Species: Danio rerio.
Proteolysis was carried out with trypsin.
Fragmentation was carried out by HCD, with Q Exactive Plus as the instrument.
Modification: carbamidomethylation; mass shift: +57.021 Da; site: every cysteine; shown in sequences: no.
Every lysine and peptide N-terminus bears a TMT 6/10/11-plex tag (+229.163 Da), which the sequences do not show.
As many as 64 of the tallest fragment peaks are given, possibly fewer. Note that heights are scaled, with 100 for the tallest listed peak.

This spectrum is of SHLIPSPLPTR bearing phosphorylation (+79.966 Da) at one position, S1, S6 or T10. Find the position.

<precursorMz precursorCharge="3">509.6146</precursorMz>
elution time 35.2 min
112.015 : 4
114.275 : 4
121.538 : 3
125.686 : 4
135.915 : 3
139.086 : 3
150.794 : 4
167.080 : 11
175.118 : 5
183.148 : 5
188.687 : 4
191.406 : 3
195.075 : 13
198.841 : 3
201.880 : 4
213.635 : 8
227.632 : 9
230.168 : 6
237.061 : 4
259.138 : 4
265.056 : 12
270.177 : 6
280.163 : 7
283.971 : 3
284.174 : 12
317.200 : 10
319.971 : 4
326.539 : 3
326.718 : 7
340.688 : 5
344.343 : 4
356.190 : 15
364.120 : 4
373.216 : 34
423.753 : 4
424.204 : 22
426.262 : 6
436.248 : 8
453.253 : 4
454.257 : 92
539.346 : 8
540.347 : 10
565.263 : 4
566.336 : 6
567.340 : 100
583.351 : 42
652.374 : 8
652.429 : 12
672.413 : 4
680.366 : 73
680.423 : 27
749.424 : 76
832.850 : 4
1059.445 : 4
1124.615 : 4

The site of modification is S6; the peptide is SHLIPS(+79.97)PLPTR. What is seen for y3 at 373.216 and y5 at 583.351 fits S6 and does not fit T10. A fit to b2 at 454.257, b3 at 567.340 and b4 at 680.423 is obtained with S6 and not with S1.

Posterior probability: 0.99
Labelled peaks: 175.118 y1 | 227.632 b2 2+ | 230.168 tag ion | 237.061 internal-PS(+79.97)-CO | 259.138 y2-NH3 | 265.056 internal-PS(+79.97) | 284.174 b3 2+ | 317.200 b1 | 356.190 y3-NH3 | 373.216 y3 | 423.753 b6-H3PO4 2+ | 424.204 y7 2+ | 426.262 a2 | 436.248 b2-H2O | 454.257 b2 | 539.346 a3 | 567.340 b3 | 583.351 y5 | 652.374 y6-H3PO4 | 652.429 a4 | 680.423 b4 | 749.424 y7-H3PO4